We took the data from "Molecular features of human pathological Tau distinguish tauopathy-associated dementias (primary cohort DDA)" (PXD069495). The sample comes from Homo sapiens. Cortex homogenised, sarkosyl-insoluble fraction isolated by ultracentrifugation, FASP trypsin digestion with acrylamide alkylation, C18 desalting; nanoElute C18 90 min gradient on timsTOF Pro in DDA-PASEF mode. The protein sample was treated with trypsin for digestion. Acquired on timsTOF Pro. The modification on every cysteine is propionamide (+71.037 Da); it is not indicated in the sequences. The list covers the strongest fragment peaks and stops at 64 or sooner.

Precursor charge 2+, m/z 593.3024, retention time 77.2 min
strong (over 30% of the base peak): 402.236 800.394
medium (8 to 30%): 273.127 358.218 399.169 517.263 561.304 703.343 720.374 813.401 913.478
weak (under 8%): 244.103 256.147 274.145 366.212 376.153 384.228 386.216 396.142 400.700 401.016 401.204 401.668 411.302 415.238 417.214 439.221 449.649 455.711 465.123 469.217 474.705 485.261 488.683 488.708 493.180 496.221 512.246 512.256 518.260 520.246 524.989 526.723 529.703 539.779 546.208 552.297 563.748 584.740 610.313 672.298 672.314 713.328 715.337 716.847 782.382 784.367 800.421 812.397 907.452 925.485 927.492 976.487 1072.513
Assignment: (fo)-IMLPWDPTGK (moderate, 75%)
Marked peaks: [(273.127, "b2"), (358.218, "a3"), (384.228, "y4-H2O"), (386.216, "b3"), (399.169, "internal PWD"), (400.700, "y7(2+)"), (402.236, "y4"), (496.221, "internal PWDP"), (517.263, "y5"), (703.343, "y6"), (782.382, "y7-H2O"), (784.367, "b6"), (800.394, "y7"), (913.478, "y8")]